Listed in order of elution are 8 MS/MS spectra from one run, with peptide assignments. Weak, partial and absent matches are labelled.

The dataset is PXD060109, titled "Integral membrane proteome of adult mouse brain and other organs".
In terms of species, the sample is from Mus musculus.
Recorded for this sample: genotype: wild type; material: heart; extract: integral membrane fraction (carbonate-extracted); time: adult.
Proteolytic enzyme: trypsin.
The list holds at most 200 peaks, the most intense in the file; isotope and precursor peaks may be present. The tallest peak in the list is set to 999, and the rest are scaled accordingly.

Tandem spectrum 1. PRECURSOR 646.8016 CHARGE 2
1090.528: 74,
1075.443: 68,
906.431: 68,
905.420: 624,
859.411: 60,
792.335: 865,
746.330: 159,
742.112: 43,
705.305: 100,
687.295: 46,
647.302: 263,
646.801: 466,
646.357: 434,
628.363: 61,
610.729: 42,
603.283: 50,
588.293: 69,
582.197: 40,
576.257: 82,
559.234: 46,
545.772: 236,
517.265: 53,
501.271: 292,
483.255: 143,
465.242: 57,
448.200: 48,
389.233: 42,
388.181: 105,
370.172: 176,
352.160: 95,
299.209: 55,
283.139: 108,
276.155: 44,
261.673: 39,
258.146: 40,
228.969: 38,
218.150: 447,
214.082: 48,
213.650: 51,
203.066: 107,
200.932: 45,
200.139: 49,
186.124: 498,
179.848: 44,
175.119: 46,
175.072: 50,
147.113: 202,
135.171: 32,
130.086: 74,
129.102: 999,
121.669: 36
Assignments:
147.11,y1
218.15,y2
448.20,y4
576.26,y5
705.31,y6
792.34,y7
905.42,y8
517.27,y9^2+
1090.53,y10
545.77,y10^2+
603.28,y11^2+
203.07,b2
388.18,b4
501.27,b5
588.29,b6
1075.44,b10
129.10,y1-H2O
130.09,y1-NH3
200.14,y2-H2O
559.23,y5-NH3
687.30,y6-H2O
370.17,b4-H2O
483.26,b5-H2O
175.07,a2
646.80,precursor^2+
186.12,int GK
299.21,int GKI
647.30,precursor^2+ iso1
906.43,y8 iso1
Peptide: SDGKISEQS[+27.9949]DAK (85%) / another sequence or form (15%)
Calculated monoisotopic mass: 1291.5892 Da | Order not fixed by the main ion series: S9-D10

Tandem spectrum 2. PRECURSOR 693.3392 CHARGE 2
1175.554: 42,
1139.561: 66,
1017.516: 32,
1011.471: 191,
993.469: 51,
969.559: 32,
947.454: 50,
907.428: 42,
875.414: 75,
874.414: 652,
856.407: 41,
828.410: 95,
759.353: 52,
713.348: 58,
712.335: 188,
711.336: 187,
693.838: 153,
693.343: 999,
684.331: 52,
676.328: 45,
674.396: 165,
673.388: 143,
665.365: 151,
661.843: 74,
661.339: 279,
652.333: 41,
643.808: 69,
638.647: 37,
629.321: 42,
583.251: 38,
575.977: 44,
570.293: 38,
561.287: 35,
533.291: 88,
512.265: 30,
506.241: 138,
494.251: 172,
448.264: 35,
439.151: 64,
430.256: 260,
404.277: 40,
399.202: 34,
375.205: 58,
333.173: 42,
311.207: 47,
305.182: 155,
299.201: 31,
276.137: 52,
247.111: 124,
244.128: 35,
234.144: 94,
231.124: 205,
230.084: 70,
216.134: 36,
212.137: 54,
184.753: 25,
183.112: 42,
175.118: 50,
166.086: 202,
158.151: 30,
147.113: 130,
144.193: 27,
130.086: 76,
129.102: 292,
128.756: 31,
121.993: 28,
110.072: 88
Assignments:
147.11,y1
234.14,y2
305.18,y3
533.29,y5
874.41,y8
1011.47,y9
506.24,y9^2+
1139.56,y10
570.29,y10^2+
643.81,y11^2+
247.11,b2
375.21,b3
512.27,b4
129.10,y1-H2O
130.09,y1-NH3
216.13,y2-H2O
759.35,y7-H2O
856.41,y8-H2O
993.47,y9-H2O
561.29,y10-H2O^2+
183.11,b2-CH4SO
311.21,b3-CH4SO
448.26,b4-CH4SO
494.25,b4-H2O
661.34,precursor-CH4SO^2+
684.33,precursor-H2O^2+
693.34,precursor^2+
276.14,int M[+15.9949]K
110.07,Imm-H
661.84,precursor-CH4SO^2+ iso1
693.84,precursor^2+ iso1
875.41,y8 iso1
Peptide: VM[+15.9949]KHPT[+27.9949]DLDASK (85%) / another sequence or form (15%)
Calculated monoisotopic mass: 1384.6657 Da | Order not fixed by the main ion series: P5-D7, L8-D9

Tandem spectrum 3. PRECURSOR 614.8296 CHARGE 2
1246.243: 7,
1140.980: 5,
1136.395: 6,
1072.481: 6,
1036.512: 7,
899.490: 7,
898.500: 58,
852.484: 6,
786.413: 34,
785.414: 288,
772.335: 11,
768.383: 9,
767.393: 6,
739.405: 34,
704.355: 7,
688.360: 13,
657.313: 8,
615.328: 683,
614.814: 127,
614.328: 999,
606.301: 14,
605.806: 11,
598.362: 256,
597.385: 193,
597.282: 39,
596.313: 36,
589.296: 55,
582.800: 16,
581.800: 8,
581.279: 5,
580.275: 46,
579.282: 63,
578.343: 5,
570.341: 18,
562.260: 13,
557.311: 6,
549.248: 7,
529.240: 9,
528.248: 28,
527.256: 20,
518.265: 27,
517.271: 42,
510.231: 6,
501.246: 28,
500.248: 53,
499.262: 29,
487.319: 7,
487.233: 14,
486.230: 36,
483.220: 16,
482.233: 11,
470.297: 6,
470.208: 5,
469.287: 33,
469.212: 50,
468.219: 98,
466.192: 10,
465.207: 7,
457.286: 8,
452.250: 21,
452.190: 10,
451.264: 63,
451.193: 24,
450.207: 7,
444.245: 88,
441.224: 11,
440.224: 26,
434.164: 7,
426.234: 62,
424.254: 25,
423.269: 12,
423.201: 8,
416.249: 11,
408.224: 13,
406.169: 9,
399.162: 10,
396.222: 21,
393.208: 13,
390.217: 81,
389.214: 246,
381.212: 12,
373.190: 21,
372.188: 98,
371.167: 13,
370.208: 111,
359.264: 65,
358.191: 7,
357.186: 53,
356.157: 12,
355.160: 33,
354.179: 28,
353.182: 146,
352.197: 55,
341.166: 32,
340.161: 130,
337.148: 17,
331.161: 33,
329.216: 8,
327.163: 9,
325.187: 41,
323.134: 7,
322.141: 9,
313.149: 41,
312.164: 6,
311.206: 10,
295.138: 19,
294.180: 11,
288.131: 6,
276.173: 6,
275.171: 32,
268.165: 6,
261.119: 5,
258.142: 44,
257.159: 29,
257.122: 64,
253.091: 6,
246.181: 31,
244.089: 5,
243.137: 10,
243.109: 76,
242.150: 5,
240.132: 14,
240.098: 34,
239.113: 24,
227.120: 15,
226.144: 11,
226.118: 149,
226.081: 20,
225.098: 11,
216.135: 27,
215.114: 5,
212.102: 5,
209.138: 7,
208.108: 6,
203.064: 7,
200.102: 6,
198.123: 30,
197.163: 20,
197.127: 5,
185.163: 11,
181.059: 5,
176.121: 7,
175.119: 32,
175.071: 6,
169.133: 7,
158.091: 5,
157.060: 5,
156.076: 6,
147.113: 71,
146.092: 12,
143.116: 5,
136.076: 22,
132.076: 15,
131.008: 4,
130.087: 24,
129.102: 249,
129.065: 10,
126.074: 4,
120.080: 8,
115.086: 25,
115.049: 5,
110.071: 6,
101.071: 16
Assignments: no ion series assigned
Peptide: not identified

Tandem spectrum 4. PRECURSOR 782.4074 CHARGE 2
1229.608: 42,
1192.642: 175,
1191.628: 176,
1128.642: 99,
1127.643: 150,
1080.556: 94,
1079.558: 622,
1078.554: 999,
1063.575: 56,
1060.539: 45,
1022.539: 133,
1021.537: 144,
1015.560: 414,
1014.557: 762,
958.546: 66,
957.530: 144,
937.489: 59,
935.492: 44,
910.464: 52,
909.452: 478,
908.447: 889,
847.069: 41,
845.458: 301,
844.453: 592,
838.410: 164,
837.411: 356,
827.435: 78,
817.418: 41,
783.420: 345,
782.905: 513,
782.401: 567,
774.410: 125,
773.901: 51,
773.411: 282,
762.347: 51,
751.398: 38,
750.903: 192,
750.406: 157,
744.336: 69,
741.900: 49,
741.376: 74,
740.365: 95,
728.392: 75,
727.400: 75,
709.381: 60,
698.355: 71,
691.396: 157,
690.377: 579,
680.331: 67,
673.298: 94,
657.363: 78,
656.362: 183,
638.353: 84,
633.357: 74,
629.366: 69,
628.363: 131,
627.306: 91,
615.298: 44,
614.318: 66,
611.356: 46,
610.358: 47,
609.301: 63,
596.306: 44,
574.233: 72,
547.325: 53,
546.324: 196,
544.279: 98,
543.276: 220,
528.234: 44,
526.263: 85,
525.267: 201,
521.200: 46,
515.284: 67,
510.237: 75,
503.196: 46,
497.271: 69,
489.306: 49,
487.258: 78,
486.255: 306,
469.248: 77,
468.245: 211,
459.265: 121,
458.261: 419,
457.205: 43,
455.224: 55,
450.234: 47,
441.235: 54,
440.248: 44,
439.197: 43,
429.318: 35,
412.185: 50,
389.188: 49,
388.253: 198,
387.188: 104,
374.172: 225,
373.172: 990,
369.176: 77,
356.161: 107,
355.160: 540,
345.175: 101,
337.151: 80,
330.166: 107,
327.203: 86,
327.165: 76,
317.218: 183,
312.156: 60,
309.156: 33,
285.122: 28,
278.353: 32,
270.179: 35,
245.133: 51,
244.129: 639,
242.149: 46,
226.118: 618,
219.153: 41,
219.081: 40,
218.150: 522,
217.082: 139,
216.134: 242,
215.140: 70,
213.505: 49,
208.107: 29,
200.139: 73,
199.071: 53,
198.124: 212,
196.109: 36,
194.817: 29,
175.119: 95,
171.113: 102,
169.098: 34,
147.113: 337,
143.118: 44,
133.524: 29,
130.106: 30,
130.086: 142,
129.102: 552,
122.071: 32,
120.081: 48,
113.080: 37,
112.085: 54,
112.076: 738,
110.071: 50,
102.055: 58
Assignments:
147.11,y1
218.15,y2
317.22,y3
388.25,y4
489.31,y5
546.32,y6
633.36,y7
690.38,y8
837.41,y9
908.45,y10
1021.54,y11
1078.55,y12
1191.63,y13
244.13,b2
373.17,b3
486.26,b4
543.28,b5
656.36,b6
727.40,b7
130.09,y1-NH3
200.14,y2-H2O
773.41,y9-CH4SO
844.45,y10-CH4SO
957.53,y11-CH4SO
1014.56,y12-CH4SO
1060.54,y12-H2O
1127.64,y13-CH4SO
226.12,b2-H2O
355.16,b3-H2O
468.25,b4-H2O
525.27,b5-H2O
638.35,b6-H2O
709.38,b7-H2O
615.30,b13-H2O^2+
129.10,a1
216.13,a2
345.18,a3
458.26,a4
515.28,a5
628.36,a6
750.41,precursor-CH4SO^2+
782.40,precursor^2+
143.12,int IG-CO
171.11,int IG
199.07,int SE-H2O
217.08,int SE
219.08,int AM[+15.9949]
242.15,int GIA
312.16,int SEI-H2O
330.17,int SEI
387.19,int SEIG
389.19,int GIAM[+15.9949]
102.06,Imm-E
130.11,a1 iso1
219.15,y2 iso1
245.13,b2 iso1
356.16,b3-H2O iso1
374.17,b3 iso1
459.27,a4 iso1
469.25,b4-H2O iso1
487.26,b4 iso1
544.28,b5 iso1
547.33,y6 iso1
629.37,a6 iso1
657.36,b6 iso1
750.90,precursor-CH4SO^2+ iso1
751.40,precursor-CH4SO^2+ iso2
774.41,y9-CH4SO iso1
782.91,precursor^2+ iso1
838.41,y9 iso1
845.46,y10-CH4SO iso1
909.45,y10 iso1
1015.56,y12-CH4SO iso1
1022.54,y11 iso1
1079.56,y12 iso1
1080.56,y12 iso2
1128.64,y13-CH4SO iso1
1192.64,y13 iso1
Peptide: K[+27.9949]SEIGIAM[+15.9949]GSGTAVAK (50%) / [+27.9949]-KSEIGIAM[+15.9949]GSGTAVAK (35%) / another sequence or form (15%)

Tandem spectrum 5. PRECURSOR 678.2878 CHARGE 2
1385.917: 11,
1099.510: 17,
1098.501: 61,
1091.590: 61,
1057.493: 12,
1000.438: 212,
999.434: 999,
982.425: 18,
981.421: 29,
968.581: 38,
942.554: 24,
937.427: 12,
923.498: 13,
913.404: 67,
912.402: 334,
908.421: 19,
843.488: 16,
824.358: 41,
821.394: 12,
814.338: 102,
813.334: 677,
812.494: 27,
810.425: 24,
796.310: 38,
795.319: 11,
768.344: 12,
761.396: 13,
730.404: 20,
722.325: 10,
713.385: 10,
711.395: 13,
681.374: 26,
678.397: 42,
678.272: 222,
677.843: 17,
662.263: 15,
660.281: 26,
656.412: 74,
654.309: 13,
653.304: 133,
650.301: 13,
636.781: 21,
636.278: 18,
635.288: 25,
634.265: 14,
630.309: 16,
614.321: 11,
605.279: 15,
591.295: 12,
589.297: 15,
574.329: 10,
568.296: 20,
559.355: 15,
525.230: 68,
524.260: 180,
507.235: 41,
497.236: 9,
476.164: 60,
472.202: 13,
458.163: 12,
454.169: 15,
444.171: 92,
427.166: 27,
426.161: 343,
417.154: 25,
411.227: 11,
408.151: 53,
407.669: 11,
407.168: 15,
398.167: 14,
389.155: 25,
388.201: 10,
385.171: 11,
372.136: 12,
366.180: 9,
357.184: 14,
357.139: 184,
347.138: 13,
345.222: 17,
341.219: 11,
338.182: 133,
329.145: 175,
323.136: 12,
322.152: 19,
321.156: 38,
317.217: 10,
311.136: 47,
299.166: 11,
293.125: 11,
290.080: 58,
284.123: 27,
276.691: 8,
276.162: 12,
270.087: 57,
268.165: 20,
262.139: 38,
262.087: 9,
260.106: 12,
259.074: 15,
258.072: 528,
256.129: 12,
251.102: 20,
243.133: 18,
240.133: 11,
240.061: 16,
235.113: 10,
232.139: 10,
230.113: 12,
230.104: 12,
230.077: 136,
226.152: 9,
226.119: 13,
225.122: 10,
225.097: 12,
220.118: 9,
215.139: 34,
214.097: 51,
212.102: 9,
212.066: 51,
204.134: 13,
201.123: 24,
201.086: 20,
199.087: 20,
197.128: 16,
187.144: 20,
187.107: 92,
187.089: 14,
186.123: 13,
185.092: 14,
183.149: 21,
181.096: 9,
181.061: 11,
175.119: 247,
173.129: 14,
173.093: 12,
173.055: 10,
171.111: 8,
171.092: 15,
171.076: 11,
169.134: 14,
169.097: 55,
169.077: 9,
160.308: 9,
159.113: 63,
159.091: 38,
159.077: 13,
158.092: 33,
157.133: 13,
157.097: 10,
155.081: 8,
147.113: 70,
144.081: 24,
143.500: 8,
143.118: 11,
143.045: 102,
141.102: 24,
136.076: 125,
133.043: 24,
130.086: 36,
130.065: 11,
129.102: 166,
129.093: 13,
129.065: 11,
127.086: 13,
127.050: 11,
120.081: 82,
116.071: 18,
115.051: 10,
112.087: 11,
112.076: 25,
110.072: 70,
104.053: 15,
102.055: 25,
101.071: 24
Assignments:
175.12,y1
338.18,y2
524.26,y3
653.30,y4
813.33,y5
407.17,y5^2+
912.40,y6
999.43,y7
1098.50,y8
143.05,b2
258.07,b3
357.14,b4
444.17,b5
158.09,y1-NH3
321.16,y2-NH3
507.24,y3-NH3
635.29,y4-H2O
636.28,y4-NH3
795.32,y5-H2O
796.31,y5-NH3
398.17,y5-H2O^2+
981.42,y7-H2O
240.06,b3-H2O
426.16,b5-H2O
525.23,b6-H2O
115.05,a2
230.08,a3
329.15,a4
159.11,int VS-CO
169.10,int VS-H2O
173.06,int GD
187.11,int VS
260.11,int VC[+57.0215]
262.09,int C[+57.0215]E-CO
290.08,int C[+57.0215]E
347.14,int SVC[+57.0215]
102.06,Imm-E
112.09,Imm-R-NH3
133.04,Imm-C(cam)
136.08,Imm-Y
159.09,Imm-W
259.07,b3 iso1
407.67,y5^2+ iso1
427.17,b5-H2O iso1
654.31,y4 iso1
814.34,y5 iso1
913.40,y6 iso1
982.43,y7-H2O iso1
1000.44,y7 iso1
1099.51,y8 iso1
Peptide: [+27.9949]-GGDVSVC[+57.0215]EWYR (90%)
Calculated monoisotopic mass: 1354.5612 Da | Order not fixed by the main ion series: G1-G2

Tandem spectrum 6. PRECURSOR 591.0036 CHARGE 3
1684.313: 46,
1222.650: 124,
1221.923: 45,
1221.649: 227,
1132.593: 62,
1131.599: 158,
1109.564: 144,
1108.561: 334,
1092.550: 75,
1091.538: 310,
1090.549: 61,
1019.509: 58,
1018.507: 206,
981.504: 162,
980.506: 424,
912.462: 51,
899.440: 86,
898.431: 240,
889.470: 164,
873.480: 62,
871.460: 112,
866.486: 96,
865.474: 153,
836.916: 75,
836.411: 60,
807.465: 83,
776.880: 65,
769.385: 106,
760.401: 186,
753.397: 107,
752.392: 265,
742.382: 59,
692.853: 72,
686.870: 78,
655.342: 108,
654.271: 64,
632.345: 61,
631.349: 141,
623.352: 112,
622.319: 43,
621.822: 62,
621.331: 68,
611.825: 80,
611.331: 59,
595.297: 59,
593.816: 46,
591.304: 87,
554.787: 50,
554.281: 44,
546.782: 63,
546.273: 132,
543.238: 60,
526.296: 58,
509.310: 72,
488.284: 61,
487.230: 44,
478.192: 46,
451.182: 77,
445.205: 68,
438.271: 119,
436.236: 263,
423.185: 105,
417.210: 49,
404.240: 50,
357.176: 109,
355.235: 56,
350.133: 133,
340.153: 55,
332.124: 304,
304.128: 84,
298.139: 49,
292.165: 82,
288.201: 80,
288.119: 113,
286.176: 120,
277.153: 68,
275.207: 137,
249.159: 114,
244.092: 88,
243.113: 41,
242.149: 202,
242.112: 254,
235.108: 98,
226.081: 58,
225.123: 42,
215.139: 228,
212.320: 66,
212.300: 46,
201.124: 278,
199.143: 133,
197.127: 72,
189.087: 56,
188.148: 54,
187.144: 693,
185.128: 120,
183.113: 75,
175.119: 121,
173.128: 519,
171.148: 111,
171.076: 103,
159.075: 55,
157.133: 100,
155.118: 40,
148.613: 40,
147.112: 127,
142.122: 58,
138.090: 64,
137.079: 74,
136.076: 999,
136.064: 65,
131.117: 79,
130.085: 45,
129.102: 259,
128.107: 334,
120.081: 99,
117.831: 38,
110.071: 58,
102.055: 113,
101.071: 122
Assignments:
175.12,y1
288.20,y2
488.28,y4
889.47,y7
1018.51,y8
1131.60,y9
686.87,y11^2+
215.14,b2
286.18,b3
871.46,y7-H2O
436.24,y7-H2O^2+
621.33,y10-H2O^2+
621.82,y10-NH3^2+
197.13,b2-H2O
187.14,a2
101.07,Imm-Q
102.06,Imm-E
188.15,a2 iso1
622.32,y10-NH3^2+ iso1
1019.51,y8 iso1
1132.59,y9 iso1
Peptide: TLAILQIESEK[+57.0215]AELR (70%) / TLAILQIESE[+57.0215]KAELR (5%) / another sequence or form (25%)

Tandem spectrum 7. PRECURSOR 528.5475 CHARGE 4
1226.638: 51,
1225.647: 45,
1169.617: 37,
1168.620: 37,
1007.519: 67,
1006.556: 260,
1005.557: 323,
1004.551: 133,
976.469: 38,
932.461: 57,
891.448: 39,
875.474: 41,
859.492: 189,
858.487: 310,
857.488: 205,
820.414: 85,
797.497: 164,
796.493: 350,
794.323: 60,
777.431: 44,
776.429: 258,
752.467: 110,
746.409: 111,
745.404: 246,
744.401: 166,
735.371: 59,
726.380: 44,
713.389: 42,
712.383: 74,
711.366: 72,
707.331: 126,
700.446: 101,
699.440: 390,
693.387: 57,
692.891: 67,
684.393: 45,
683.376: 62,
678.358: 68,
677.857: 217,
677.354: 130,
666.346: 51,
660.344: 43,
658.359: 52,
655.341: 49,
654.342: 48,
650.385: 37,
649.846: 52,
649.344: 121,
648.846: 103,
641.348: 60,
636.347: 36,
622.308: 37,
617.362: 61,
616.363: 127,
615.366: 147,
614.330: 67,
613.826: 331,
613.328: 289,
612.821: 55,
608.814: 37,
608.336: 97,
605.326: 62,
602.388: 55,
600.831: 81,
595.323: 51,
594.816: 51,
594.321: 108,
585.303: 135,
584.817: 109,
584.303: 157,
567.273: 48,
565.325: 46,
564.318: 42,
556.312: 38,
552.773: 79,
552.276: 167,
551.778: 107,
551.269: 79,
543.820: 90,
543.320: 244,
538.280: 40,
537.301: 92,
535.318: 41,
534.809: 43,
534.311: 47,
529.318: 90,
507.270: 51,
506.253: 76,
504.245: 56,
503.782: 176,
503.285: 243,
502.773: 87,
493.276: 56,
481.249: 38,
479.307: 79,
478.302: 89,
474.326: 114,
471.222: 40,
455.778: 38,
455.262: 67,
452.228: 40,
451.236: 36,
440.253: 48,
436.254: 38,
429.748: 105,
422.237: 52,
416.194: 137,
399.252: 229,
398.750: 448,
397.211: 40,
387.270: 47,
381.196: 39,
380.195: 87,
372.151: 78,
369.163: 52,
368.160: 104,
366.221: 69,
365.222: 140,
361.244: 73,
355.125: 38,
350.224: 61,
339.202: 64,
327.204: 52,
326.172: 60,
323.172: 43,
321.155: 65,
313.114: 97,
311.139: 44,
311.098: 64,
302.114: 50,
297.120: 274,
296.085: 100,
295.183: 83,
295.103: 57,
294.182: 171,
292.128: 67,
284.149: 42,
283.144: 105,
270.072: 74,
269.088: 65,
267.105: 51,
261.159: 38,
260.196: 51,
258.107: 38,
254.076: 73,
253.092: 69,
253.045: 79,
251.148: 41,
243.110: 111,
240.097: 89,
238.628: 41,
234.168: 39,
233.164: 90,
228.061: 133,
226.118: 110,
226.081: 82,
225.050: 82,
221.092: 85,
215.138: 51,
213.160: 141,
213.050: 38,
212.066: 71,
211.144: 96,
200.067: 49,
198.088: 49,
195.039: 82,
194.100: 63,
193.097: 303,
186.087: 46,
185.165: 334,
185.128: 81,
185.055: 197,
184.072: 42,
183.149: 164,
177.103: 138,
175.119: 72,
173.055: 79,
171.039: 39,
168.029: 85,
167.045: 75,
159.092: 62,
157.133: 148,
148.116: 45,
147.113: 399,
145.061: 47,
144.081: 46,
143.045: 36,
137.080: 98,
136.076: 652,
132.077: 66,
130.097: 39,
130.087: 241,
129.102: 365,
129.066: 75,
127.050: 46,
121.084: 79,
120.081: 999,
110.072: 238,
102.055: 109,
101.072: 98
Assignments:
147.11,y1
260.20,y2
361.24,y3
474.33,y4
602.39,y5
699.44,y6
350.22,y6^2+
796.49,y7
398.75,y7^2+
752.47,y14^2+
213.16,b2
327.20,b3
455.26,b4
707.33,b6
820.41,b7
891.45,b8
129.10,y1-H2O
130.09,y1-NH3
185.17,a2
101.07,Imm-Q
148.12,y1 iso1
399.25,y7^2+ iso1
700.45,y6 iso1
797.50,y7 iso1
Peptide: LVNQEVLADPLVPPQLTIK + an aluminium ion in place of three protons (+23.958 Da) (site open) (90%)

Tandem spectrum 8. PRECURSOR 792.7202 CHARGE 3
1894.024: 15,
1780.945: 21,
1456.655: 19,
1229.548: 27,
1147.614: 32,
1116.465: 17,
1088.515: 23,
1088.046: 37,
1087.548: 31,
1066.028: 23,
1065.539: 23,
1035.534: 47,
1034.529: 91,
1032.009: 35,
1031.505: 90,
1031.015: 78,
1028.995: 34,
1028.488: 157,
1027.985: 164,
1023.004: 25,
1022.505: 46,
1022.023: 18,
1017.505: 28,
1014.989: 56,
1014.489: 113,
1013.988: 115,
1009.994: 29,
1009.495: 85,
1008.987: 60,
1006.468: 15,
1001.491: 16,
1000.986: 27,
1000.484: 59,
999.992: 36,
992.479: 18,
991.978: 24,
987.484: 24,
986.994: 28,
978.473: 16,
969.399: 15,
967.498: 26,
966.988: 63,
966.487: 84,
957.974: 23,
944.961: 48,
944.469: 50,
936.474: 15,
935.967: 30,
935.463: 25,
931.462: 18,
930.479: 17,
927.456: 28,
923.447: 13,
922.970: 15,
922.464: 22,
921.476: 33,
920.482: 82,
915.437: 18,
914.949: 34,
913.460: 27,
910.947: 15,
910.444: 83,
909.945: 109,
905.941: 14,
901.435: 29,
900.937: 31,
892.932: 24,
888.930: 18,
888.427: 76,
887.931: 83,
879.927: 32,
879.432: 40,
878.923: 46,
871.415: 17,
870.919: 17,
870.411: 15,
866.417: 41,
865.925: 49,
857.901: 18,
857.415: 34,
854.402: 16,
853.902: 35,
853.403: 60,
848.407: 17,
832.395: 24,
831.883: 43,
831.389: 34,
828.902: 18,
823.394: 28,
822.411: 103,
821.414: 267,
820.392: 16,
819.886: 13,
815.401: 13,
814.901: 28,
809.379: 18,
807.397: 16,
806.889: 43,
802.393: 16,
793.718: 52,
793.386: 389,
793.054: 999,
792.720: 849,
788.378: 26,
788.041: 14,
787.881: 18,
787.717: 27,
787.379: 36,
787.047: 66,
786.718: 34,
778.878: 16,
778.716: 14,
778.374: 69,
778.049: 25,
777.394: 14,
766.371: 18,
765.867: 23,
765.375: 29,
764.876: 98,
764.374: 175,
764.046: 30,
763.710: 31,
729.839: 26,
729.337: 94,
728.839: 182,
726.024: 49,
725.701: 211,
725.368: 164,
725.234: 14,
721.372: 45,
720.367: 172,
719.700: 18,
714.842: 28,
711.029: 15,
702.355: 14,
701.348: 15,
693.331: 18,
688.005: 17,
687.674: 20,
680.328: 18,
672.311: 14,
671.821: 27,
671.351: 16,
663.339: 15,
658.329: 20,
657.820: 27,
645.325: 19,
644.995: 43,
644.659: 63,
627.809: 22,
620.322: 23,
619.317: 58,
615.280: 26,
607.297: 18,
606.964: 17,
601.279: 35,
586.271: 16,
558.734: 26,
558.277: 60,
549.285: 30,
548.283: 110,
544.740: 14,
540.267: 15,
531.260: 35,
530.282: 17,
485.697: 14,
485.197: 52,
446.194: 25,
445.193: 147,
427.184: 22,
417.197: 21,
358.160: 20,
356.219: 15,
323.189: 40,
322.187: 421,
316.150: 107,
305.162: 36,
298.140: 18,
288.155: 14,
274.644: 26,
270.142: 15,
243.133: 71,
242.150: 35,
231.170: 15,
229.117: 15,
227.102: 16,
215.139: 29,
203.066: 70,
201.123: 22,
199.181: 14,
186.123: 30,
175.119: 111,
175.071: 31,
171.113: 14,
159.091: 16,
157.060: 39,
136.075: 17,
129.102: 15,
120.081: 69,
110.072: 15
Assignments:
175.12,y1
322.19,y2
548.28,y4
274.64,y4^2+
619.32,y5
720.37,y6
821.41,y7
920.48,y8
1034.53,y9
1147.61,y10
853.40,y14^2+
909.95,y15^2+
966.49,y16^2+
1031.02,y17^2+
687.67,y17^3+
1087.55,y18^2+
725.37,y18^3+
763.71,y19^3+
203.07,b2
316.15,b3
445.19,b4
558.28,b5
671.35,b6
802.39,b7
969.40,b8
1116.47,b9
1229.55,b10
1456.66,b12
305.16,y2-NH3
531.26,y4-NH3
1017.51,y9-NH3
900.94,y15-H2O^2+
957.97,y16-NH3^2+
1022.51,y17-NH3^2+
298.14,b3-H2O
427.18,b4-H2O
540.27,b5-H2O
175.07,a2
288.16,a3
417.20,a4
530.28,a5
786.72,precursor-H2O^3+
787.05,precursor-NH3^3+
792.72,precursor^3+
201.12,int VT
215.14,int IE-CO
227.10,int PE
229.12,int DI
243.13,int IE
356.22,int IEI
358.16,int DIE
120.08,Imm-F
323.19,y2 iso1
446.19,b4 iso1
549.29,y4 iso1
620.32,y5 iso1
688.01,y17^3+ iso1
721.37,y6 iso1
725.70,y18^3+ iso1
764.05,y19^3+ iso1
787.38,precursor-NH3^3+ iso1
787.72,precursor-NH3^3+ iso2
793.05,precursor^3+ iso1
793.39,precursor^3+ iso2
793.72,precursor^3+ iso3
822.41,y7 iso1
853.90,y14^2+ iso1
854.40,y14^2+ iso2
901.44,y15-H2O^2+ iso1
910.44,y15^2+ iso1
910.95,y15^2+ iso2
966.99,y16^2+ iso1
967.50,y16^2+ iso2
1023.00,y17-NH3^2+ iso1
1035.53,y9 iso1
1088.05,y18^2+ iso1
Peptide: SDIEILMEFLLNVTTAPEFR plus a calcium ion in place of two protons (+37.947 Da), site not determined (90%)